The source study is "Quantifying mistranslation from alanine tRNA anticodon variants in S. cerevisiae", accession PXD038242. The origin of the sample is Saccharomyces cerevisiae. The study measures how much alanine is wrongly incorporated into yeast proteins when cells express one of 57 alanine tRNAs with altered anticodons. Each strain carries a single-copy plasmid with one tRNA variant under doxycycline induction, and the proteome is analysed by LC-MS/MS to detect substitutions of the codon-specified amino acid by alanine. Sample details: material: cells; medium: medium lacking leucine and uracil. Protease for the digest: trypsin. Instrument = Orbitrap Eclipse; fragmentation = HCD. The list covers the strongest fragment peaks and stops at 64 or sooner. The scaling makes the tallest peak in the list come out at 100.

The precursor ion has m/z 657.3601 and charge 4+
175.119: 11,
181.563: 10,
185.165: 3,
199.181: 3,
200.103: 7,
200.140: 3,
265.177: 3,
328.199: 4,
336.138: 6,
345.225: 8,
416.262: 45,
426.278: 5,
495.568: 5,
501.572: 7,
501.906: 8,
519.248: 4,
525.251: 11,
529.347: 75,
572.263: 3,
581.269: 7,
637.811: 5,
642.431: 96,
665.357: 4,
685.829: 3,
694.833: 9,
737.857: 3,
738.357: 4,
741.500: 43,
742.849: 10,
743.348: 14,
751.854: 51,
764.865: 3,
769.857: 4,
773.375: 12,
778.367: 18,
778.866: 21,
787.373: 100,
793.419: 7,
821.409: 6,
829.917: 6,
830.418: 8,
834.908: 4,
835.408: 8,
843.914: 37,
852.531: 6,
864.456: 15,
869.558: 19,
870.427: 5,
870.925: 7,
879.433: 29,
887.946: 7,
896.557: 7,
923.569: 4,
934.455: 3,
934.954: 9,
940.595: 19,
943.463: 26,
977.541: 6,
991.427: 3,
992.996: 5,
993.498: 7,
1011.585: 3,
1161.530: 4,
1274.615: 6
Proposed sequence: EDLNHTGSHK[+42.0106]INNALAQVLLAK[+42.0106]R
Estimated confidence: probable
Alternatives: none found
Formula: C113H188N36O36; Theoretical neutral mass: 2625.3987 Da; Precursor error: +4.8 ppm; Share of listed intensity explained: 85%; Bonds covered: 14 of 22; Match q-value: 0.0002; Measured neutral mass: 2625.411 Da; Order not fixed by the main ion series: E1-H9
Peak identities:
175.119  y1
345.225  y2
416.262  y3
529.347  y4
265.177  y4++
642.431  y5
741.500  y6
869.558  y7
940.595  y8
991.427  b9
1161.530  b10
581.269  b10++
1274.615  b11
637.811  b11++
694.833  b12++
751.854  b13++
501.572  b13+++
787.373  b14++
525.251  b14+++
843.914  b15++
879.433  b16++
943.463  b17++
992.996  b18++
328.199  y2-NH3
852.531  y7-NH3
923.569  y8-NH3
572.263  b10-H2O++
685.829  b12-H2O++
742.849  b13-H2O++
743.348  b13-NH3++
778.367  b14-H2O++
778.866  b14-NH3++
834.908  b15-H2O++
835.408  b15-NH3++
870.427  b16-H2O++
870.925  b16-NH3++
934.455  b17-H2O++
934.954  b17-NH3++
200.103  int AQ
501.906  b13+++ 13C
993.498  b18++ 13C